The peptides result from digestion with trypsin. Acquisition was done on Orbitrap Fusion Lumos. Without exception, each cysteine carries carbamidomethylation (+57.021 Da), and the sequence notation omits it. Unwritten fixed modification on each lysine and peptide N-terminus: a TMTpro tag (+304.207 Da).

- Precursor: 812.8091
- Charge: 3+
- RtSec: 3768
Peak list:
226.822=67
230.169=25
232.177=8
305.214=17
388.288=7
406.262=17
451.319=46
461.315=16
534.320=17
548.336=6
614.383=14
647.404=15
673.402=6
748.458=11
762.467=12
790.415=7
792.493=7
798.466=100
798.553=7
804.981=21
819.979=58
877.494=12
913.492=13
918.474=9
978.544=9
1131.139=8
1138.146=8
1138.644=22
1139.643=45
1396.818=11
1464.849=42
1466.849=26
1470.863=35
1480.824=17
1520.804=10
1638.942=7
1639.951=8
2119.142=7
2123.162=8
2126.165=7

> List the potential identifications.
TQITETLKDPSYK (0.99)

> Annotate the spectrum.
451.319 -> y1 | 614.383 -> y2 | 798.466 -> y4 | 913.492 -> y5 | 673.402 -> y6++ | 406.262 -> b1 | 534.320 -> b2 | 647.404 -> b3 | 748.458 -> b4 | 877.494 -> b5 | 978.544 -> b6 | 762.467 -> b8++ | 1638.942 -> b9 | 819.979 -> b9++ | 548.336 -> int KD | 305.214 -> tag ion | 1639.951 -> b9 isotope

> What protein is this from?
Fibronectin type-III domain-containing protein (Bd1117, Q6MNW3), residues 150 to 162.

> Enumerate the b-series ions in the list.
b1, b2, b3, b4, b5, b6, b8 and b9.

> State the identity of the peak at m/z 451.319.
The ion y1 accounts for m/z 451.319: the last residue (K), charge 1+.